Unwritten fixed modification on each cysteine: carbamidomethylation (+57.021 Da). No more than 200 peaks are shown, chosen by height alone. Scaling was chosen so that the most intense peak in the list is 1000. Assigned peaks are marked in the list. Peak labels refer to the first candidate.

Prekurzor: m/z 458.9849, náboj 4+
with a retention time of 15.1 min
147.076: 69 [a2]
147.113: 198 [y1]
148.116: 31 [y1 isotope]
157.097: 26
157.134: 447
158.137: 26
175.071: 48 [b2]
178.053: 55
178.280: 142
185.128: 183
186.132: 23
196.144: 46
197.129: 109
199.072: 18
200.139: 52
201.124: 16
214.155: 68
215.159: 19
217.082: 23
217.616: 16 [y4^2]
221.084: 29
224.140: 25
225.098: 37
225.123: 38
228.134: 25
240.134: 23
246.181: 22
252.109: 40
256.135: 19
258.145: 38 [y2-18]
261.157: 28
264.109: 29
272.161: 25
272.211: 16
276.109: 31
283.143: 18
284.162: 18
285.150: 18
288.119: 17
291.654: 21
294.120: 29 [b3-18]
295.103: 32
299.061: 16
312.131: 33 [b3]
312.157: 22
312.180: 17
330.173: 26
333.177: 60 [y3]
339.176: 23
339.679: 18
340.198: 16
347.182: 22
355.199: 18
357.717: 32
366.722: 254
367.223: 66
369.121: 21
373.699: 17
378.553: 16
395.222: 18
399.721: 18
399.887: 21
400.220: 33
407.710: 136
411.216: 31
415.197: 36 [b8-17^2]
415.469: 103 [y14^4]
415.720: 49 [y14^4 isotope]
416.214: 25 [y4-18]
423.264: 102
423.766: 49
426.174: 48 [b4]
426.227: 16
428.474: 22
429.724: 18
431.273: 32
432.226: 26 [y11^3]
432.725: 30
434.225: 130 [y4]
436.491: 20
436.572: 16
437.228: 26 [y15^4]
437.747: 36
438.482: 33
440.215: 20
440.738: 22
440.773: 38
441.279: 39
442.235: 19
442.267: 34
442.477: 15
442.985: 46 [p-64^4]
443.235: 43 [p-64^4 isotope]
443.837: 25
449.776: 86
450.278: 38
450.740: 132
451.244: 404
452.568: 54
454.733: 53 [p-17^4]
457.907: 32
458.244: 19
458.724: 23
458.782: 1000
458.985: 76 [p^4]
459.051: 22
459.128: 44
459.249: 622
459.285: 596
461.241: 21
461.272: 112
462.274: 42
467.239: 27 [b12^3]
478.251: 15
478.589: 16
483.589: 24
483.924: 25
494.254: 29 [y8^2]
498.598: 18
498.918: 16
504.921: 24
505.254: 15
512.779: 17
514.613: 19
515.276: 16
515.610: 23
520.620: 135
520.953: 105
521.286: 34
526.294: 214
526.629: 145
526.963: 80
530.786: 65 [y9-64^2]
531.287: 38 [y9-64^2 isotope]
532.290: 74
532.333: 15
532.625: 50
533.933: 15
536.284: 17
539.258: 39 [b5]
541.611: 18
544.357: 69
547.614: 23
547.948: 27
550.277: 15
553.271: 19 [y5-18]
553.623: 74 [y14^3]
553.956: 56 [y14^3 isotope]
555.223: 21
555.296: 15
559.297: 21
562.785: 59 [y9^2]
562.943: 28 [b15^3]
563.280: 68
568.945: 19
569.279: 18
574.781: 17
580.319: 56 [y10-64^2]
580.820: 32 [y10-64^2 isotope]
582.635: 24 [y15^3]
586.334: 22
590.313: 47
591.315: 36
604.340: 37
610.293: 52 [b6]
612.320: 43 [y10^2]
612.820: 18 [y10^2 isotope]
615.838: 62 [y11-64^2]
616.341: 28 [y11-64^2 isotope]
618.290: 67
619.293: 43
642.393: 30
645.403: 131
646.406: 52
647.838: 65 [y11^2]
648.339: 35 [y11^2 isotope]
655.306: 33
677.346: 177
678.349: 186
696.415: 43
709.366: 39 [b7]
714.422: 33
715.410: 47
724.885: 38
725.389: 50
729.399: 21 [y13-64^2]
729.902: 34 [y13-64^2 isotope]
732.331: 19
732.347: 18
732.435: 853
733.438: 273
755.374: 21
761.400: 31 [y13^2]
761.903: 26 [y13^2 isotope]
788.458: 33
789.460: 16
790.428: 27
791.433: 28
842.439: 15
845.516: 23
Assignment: SSHNLAVHRM[Oxidation]IHTGEK
Certainty: fairly high, 90%
Also possible: SSHNLAVHRMIH[Oxidation]TGEK - very low, 5%
The peaks do not settle the modification site.
Modified residues: oxidation on M10; Molecular formula: C76H125N27O24S; Mass error: -0.4 ppm; Cleavages seen: 11 of 15; Precursor neutral mass: 1831.910 Da; Residues the ladder does not order: R9-H12, G14-E15

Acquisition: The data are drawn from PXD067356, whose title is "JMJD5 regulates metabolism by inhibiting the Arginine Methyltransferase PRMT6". The study's record names Homo sapiens and Mus musculus. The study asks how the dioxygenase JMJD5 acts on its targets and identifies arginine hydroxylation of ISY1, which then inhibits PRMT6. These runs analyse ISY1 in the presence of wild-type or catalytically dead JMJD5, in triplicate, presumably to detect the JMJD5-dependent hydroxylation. Sample details: genotype: JMJD5 catalytically dead mutant. The enzyme used for digestion was trypsin. Spectra were recorded on Orbitrap Fusion Lumos using HCD fragmentation.